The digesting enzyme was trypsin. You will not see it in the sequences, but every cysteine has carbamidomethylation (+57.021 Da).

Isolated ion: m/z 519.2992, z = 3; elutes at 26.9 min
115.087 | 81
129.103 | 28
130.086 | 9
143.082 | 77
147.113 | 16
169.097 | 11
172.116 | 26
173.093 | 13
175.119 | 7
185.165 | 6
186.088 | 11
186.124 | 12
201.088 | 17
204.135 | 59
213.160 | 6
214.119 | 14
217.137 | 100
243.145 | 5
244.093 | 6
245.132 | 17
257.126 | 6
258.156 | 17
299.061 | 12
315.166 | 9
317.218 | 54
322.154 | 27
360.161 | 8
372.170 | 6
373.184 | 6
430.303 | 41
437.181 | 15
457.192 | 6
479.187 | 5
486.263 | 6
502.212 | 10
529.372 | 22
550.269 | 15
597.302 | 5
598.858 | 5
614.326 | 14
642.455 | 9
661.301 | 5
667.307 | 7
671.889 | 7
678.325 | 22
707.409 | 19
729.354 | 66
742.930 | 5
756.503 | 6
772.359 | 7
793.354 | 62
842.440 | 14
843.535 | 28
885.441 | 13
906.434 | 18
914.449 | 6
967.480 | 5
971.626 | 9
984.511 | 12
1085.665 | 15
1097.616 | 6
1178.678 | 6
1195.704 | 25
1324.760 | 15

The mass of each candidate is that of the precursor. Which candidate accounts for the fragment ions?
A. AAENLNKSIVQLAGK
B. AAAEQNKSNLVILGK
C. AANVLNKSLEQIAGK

B
Count of matched b and y ions: 5 for A, 15 for B and 6 for C.

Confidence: 0.99
Labelled peaks:
  115.087 a2
  143.082 b2
  204.135 y2
  317.218 y3
  430.303 y4
  129.103 y1-H2O
  843.535 y8
  529.372 y5
  707.409 y13++
  201.088 internal-AE
  147.113 y1
  1324.760 y12-H2O
  1085.665 y10
  214.119 b3
  173.093 internal-AE-CO
  186.124 a3
  315.166 internal-SNL
  642.455 y6
  971.626 y9
  130.086 y1-NH3
  671.889 y12++
  756.503 y7
  213.160 internal-LV
  185.165 internal-LV-CO
  742.930 y14++
  598.858 y11-NH3++
  243.145 internal-NK
Likely co-fragmented peptide: MLDQIDM[Oxidation]R [z=2] - y1 175.119, b2 245.132, y2 322.154, b3 360.161, y3 437.181, y4 550.269, y5 678.325, y6 793.354, y7 906.434